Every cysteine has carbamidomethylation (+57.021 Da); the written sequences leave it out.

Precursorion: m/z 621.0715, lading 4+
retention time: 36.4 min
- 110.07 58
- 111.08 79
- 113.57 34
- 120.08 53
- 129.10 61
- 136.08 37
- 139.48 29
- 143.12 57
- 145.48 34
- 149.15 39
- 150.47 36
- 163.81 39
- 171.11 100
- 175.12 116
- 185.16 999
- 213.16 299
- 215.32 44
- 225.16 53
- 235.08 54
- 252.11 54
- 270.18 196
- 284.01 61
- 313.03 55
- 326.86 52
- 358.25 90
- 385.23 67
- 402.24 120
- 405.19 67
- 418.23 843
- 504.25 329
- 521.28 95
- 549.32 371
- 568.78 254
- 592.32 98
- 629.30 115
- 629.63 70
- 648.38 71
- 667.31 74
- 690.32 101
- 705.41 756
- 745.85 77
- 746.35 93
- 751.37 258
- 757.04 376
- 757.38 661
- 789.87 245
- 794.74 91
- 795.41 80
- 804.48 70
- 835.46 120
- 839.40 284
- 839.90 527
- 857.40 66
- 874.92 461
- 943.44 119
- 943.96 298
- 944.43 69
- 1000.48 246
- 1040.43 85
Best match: VLGLVNHAVAQNEEGDAAYQRAR
Confidence: confident, 99%
Precursor error: +2.0 ppm
Matched intensity: 68%
Protein: Enoyl-CoA hydratase domain-containing protein 2, mitochondrial (ECHDC2, Q86YB7)
Location: 203-225
Order not shown by the fragments: L4-V5, A10-Q11, N12-E13, G15-D16, A17-A22
Explained peaks:
- 110.07 58 (imm. H)
- 111.08 79 (?)
- 113.57 34 (?)
- 120.08 53 (?)
- 129.10 61 (?)
- 136.08 37 (imm. Y)
- 139.48 29 (?)
- 143.12 57 (int(LG-CO))
- 145.48 34 (?)
- 149.15 39 (?)
- 150.47 36 (?)
- 163.81 39 (?)
- 171.11 100 (int(LG))
- 175.12 116 (y(1))
- 185.16 999 (a(2))
- 213.16 299 (b(2))
- 215.32 44 (?)
- 225.16 53 (?)
- 235.08 54 (?)
- 252.11 54 (int(NH))
- 270.18 196 (b(3))
- 284.01 61 (?)
- 313.03 55 (?)
- 326.86 52 (?)
- 358.25 90 (?)
- 385.23 67 (y(3)-NH3)
- 402.24 120 (?)
- 405.19 67 (?)
- 418.23 843 (y(7)^2)
- 504.25 329 (y(9)^2)
- 521.28 95 (?)
- 549.32 371 (?)
- 568.78 254 (y(10)^2)
- 592.32 98 (?)
- 629.30 115 (y(17)^3)
- 629.63 70 (?)
- 648.38 71 (?)
- 667.31 74 (y(18)^3)
- 690.32 101 (y(12)^2)
- 705.41 756 (?)
- 745.85 77 (y(13)-NH3^2)
- 746.35 93 (y(13)-NH3^2 iso1)
- 751.37 258 (?)
- 757.04 376 (y(21)^3)
- 757.38 661 (b(15)-H2O^2)
- 789.87 245 (y(14)^2)
- 794.74 91 (y(22)^3)
- 795.41 80 (?)
- 804.48 70 (b(8))
- 835.46 120 (y(7))
- 839.40 284 (y(15)^2)
- 839.90 527 (y(15)^2 iso1)
- 857.40 66 (?)
- 874.92 461 (y(16)^2)
- 943.44 119 (y(17)^2)
- 943.96 298 (?)
- 944.43 69 (?)
- 1000.48 246 (y(18)^2)
- 1040.43 85 (?)

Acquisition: The sample was sourced from Homo sapiens. Ions fragmented via HCD.